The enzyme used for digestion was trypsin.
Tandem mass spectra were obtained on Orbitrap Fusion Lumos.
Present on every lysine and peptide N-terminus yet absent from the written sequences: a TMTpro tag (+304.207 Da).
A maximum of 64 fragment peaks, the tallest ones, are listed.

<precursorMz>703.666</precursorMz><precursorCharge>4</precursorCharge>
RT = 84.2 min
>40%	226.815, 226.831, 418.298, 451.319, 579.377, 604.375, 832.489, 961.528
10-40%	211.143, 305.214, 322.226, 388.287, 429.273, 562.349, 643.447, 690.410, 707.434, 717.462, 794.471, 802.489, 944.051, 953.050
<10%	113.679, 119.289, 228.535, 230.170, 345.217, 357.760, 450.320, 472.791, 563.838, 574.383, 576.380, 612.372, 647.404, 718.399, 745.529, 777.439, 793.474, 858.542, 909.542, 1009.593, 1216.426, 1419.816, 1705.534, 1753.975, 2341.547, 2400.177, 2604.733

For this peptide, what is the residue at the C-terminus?
It is lysine (K).

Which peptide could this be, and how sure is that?
LWLDEPLKVDSLSQQK - 0.99

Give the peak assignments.
211.143 -> PL internal, 305.214 -> cleaved tag, 418.298 -> b1, 451.319 -> y1, 562.349 -> y2-NH3, 576.380 -> a2, 579.377 -> y2, 604.375 -> b2, 643.447 -> PLK internal, 647.404 -> KVD internal, 690.410 -> y3-NH3, 707.434 -> y3, 717.462 -> b3, 777.439 -> y4-NH3, 793.474 -> b8-H2O^2, 794.471 -> y4, 802.489 -> b8^2, 832.489 -> b4, 909.542 -> b10^2, 944.051 -> b11-H2O^2, 953.050 -> b11^2, 961.528 -> b5, 1009.593 -> b12^2

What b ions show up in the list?
b1, b2, b3, b4, b5, b8, b10, b11 and b12.